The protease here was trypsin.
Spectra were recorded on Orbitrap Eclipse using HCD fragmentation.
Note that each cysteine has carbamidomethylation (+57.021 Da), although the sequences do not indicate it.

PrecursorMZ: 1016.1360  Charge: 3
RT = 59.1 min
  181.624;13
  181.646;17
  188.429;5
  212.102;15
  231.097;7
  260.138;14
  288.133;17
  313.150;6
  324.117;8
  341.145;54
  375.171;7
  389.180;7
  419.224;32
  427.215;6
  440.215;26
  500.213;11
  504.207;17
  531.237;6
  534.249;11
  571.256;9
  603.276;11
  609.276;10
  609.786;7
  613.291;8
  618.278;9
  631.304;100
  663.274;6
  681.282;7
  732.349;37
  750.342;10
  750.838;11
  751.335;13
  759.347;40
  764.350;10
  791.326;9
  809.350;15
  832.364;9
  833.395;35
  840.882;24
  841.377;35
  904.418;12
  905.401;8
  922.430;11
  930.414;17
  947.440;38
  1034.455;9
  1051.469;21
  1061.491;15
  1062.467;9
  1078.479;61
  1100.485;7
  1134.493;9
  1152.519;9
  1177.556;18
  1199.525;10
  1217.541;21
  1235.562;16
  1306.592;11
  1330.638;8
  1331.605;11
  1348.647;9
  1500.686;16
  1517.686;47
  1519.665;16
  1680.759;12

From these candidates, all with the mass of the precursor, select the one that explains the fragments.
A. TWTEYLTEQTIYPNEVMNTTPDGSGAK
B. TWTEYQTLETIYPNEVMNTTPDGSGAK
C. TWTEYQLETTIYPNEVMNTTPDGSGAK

C

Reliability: 99%
Peak assignments: 212.10 -> internal PN; 231.10 -> internal TE; 260.14 -> a2; 288.13 -> b2; 341.15 -> internal PNE; 389.18 -> b3; 419.22 -> y5; 440.22 -> internal PNEV; 500.21 -> b4-18; 504.21 -> internal YPNE; 531.24 -> y11-17^2; 534.25 -> y6; 571.26 -> internal PNEVM; 613.29 -> y7-18; 631.30 -> y7; 663.27 -> b5-18; 681.28 -> b5; 732.35 -> y8; 750.34 -> y15-18^2; 750.84 -> y15-17^2; 751.34 -> y15-17^2 M+1; 759.35 -> y15^2; 791.33 -> b6-18; 809.35 -> b6; 832.36 -> y16-17^2; 833.40 -> y9; 840.88 -> y16^2; 841.38 -> y16^2 M+1; 904.42 -> b7-18; 905.40 -> b7-17; 922.43 -> b7; 930.41 -> y10-17; 947.44 -> y10; 1051.47 -> b8; 1078.48 -> y11; 1152.52 -> b9; 1177.56 -> y12; 1235.56 -> b10-18; 1306.59 -> y13; 1348.65 -> b11-18; 1517.69 -> y15; 1680.76 -> y16